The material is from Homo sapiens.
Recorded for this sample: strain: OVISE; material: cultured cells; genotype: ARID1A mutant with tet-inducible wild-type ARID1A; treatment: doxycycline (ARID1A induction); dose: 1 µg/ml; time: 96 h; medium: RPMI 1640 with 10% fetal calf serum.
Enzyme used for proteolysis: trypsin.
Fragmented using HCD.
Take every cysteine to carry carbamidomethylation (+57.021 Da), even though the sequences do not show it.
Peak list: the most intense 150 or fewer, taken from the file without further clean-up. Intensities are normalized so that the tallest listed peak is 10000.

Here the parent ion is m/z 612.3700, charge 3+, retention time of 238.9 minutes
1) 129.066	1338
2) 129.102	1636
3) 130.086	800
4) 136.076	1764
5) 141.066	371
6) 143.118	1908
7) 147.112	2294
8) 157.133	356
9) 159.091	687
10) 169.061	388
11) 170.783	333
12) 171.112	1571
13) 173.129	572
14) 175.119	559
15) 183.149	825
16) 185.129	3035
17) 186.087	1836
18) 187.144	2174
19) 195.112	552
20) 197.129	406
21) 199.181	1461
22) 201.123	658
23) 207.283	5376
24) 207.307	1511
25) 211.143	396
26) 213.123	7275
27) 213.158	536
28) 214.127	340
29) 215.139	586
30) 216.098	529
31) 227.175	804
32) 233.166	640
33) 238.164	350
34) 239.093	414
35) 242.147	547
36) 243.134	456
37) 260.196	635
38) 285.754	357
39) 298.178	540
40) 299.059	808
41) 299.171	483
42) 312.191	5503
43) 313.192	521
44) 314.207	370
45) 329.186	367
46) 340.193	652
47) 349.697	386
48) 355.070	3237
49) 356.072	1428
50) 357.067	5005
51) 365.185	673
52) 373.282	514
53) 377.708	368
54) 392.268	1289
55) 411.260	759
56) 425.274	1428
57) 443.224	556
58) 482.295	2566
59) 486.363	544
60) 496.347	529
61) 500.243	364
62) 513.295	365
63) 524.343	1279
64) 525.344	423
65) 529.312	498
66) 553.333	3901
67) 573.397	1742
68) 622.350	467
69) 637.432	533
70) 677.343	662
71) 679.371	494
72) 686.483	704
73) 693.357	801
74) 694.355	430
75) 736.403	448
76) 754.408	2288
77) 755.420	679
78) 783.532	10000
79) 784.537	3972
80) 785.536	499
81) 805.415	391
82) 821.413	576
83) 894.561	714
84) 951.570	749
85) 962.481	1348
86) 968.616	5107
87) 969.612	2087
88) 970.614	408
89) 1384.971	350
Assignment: (ac)-VAVLGASGGIGQPLSLLLK
Confidence: 0.99
Formula: C84H147N21O24; Error: -2.5 ppm; Source protein: Malate dehydrogenase, mitochondrial (MDH2, P40926); Location: 27-45; Organism: Homo sapiens; Observed mass: 1834.088 Da; Stretches of unproven order: V1-A2, S7-G9, G11-Q12
Peak identities: 129.07 internal GA | 129.10 y1-H2O+ | 130.09 y1-NH3+ | 143.12 internal AV-CO | 147.11 y1+ | 171.11 internal AV | 173.13 internal LS-CO | 183.15 internal PL-CO | 185.13 a2+ | 186.09 internal GQ | 187.14 y3++ | 195.11 b2-H2O+ | 199.18 internal LL-CO | 201.12 internal LS | 211.14 internal PL | 213.12 b2+ | 213.16 internal VL | 214.13 b2+ 13C | 216.10 internal GAS | 227.18 internal LL | 242.15 internal LGA | 260.20 y2+ | 298.18 internal PLS | 299.17 internal IGQ | 312.19 b3+ | 313.19 b3+ 13C | 314.21 internal LSL | 373.28 y3+ | 392.27 y7++ | 411.26 internal PLSL | 425.27 b4+ | 482.30 b5+ | 486.36 y4+ | 524.34 internal PLSLL | 525.34 internal PLSLL 13C | 553.33 b6+ | 573.40 y5+ | 622.35 b7-H2O+ | 637.43 internal PLSLLL | 679.37 b8-H2O+ | 686.48 y6+ | 736.40 b9-H2O+ | 754.41 b9+ | 783.53 y7+ | 784.54 y7+ 13C | 785.54 y7+ 13C2 | 894.56 y8-NH3+ | 968.62 y9+ | 969.61 y9+ 13C | 970.61 y9+ 13C2